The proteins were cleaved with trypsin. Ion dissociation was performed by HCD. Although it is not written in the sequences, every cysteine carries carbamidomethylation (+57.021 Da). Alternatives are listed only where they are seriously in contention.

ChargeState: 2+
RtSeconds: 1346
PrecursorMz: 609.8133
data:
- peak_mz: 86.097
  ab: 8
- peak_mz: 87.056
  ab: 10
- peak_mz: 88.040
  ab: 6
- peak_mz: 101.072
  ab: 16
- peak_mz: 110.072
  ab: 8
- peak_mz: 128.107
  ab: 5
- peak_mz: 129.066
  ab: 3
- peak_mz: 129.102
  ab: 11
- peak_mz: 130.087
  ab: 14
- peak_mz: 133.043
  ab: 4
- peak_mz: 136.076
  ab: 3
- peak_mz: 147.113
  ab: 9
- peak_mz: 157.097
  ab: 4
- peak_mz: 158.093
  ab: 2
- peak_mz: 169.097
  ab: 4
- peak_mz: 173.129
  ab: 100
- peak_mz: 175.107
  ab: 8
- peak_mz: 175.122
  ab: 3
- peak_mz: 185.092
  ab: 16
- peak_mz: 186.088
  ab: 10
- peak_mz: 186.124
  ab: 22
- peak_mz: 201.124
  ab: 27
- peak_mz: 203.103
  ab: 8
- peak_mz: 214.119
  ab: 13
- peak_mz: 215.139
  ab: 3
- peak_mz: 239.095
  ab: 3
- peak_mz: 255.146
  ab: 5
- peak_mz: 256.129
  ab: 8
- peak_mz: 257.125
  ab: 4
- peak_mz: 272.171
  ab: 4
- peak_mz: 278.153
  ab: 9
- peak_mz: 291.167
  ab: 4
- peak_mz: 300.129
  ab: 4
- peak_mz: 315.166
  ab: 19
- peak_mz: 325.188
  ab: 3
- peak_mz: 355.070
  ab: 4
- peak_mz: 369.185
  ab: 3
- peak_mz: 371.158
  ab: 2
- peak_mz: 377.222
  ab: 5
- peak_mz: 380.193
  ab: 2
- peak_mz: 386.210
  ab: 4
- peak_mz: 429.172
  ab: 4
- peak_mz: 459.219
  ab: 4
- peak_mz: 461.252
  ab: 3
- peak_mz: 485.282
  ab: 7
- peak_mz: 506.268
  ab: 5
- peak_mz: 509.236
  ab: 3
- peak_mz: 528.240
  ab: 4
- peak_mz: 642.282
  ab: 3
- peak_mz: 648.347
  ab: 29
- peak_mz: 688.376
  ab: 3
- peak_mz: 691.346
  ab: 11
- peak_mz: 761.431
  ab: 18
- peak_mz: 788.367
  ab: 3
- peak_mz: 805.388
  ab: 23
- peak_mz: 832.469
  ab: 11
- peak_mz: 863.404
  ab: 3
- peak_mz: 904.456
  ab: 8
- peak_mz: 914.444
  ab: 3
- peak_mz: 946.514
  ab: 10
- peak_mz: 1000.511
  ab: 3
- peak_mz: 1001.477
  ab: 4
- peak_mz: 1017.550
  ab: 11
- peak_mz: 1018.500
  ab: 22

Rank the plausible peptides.
TVNVNGQEVMK (confidence 99%)

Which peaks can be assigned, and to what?
87.056 -> Imm-N, 101.072 -> Imm-Q, 129.102 -> y1-H2O+, 130.087 -> y1-NH3+, 147.113 -> y1+, 158.093 -> int GQ-CO, 173.129 -> a2+, 186.088 -> int GQ, 186.124 -> int VN-CO, 201.124 -> b2+, 214.119 -> int VN, 278.153 -> y2+, 300.129 -> int NGQ, 315.166 -> b3+, 377.222 -> y3+, 429.172 -> int NGQE, 506.268 -> y4+, 691.346 -> y6+, 788.367 -> y7-NH3+, 805.388 -> y7+, 904.456 -> y8+, 1001.477 -> y9-NH3+, 1018.500 -> y9+

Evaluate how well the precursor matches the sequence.
The theoretical value, m/z 609.8110, yields a relative error of +3.8 ppm.

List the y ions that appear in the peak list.
y1, y2, y3, y4, y6, y7, y8 and y9.

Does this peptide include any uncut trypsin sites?
Missed sites: 0.